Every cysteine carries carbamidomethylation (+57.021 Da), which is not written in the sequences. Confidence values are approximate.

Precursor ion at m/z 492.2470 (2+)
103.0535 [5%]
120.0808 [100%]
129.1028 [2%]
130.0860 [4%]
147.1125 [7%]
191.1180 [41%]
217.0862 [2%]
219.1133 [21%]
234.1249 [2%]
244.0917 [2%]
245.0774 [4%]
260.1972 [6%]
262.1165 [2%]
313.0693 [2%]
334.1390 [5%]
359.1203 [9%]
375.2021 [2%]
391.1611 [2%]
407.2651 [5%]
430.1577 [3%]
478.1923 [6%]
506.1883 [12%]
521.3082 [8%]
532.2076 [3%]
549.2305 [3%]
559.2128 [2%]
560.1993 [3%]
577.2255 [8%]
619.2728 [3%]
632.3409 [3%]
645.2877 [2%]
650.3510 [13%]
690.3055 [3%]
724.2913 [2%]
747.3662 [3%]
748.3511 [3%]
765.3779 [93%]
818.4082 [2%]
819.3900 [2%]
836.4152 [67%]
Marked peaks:
- 120.08: imm(F)
- 129.10: y1-H2O
- 130.09: y1-NH3
- 147.11: y1
- 191.12: a2
- 219.11: b2
- 234.12: NF-CO internal
- 244.09: EN internal
- 245.08: DE internal
- 260.20: y2
- 262.12: NF internal
- 334.14: b3
- 359.12: DEN internal
- 375.20: NFI internal
- 391.16: ENF internal
- 407.27: y3
- 430.16: ADEN internal
- 506.19: DENF internal
- 521.31: y4
- 549.23: a5
- 559.21: b5-H2O
- 560.20: b5-NH3
- 577.23: b5
- 632.34: y5-H2O
- 650.35: y5
- 724.29: b6
- 747.37: y6-H2O
- 748.35: y6-NH3
- 765.38: y6
- 818.41: y7-H2O
- 819.39: y7-NH3
- 836.42: y7
Likeliest peptide: FADENFIK [0.99]
Mods: none | Explained intensity: 95% | Neutral mass: 982.479 Da | Stretches of unproven order: none

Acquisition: Organism: Cicer arietinum. Phosphoproteome study of chickpea seeds across three sequential developmental phases (nutrient synthesis, accumulation and utilization), spanning the photoheterotrophic developing seed to mature and germinating seeds. TiO2-enriched phosphopeptides from each phase were analysed in triplicate. Digestion was done with trypsin. Which instrument? TripleTOF 6600.